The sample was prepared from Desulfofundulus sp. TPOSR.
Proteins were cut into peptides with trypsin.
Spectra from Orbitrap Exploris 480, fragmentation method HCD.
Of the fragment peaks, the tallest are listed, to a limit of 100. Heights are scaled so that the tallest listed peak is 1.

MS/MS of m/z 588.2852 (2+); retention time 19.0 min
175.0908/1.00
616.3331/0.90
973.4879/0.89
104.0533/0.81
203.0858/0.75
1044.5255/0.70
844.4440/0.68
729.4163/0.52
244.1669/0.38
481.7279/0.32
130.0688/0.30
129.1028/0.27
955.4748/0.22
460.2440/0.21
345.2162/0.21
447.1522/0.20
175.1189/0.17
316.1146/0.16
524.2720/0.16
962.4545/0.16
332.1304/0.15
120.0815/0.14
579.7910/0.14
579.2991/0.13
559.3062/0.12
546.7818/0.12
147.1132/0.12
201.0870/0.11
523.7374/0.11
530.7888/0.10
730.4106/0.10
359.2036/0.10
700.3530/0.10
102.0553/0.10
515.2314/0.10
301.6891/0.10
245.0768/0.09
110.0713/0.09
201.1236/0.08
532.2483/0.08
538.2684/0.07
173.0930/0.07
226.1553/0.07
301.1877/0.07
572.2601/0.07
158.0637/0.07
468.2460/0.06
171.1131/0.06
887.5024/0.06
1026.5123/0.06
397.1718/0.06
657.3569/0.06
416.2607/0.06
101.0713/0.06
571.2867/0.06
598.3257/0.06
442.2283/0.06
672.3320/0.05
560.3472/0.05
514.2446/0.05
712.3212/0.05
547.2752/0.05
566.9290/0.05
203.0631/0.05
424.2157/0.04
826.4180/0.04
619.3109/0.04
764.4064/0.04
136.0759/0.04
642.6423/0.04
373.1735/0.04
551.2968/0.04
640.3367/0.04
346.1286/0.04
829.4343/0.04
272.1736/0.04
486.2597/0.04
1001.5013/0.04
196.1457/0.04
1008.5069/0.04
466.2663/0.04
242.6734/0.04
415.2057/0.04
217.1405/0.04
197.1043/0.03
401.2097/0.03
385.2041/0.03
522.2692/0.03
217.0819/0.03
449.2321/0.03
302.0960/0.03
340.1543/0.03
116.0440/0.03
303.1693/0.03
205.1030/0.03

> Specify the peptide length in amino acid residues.
A total of 11 residues.

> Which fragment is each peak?
102.0553 -> imm. E, 104.0533 -> imm. M, 129.1028 -> y1-H2O, 147.1132 -> y1, 171.1131 -> int. LG, 173.0930 -> int. AE-CO, 175.0908 -> a2, 201.0870 -> int. AE, 203.0858 -> b2, 217.0819 -> int. DT, 226.1553 -> y2-H2O, 244.1669 -> y2, 245.0768 -> int. ED, 316.1146 -> int. AED, 332.1304 -> b3, 345.2162 -> y3, 373.1735 -> int. GVDT, 442.2283 -> y4-H2O, 447.1522 -> b4, 460.2440 -> y4, 559.3062 -> y5, 598.3257 -> y6-H2O, 616.3331 -> y6, 729.4163 -> y7, 844.4440 -> y8, 955.4748 -> y9-H2O, 973.4879 -> y9, 1026.5123 -> y10-H2O, 1044.5255 -> y10

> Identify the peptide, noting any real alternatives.
MAEDLGVDTPK
Confidence: near certain

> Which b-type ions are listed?
b2, b3 and b4.

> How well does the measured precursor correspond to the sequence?
Compared with the calculated m/z (588.2843), the error amounts to +1.6 ppm.

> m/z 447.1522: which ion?
m/z 447.1522 is labelled b4, which refers to the first 4 residues (MAED), charge 1+.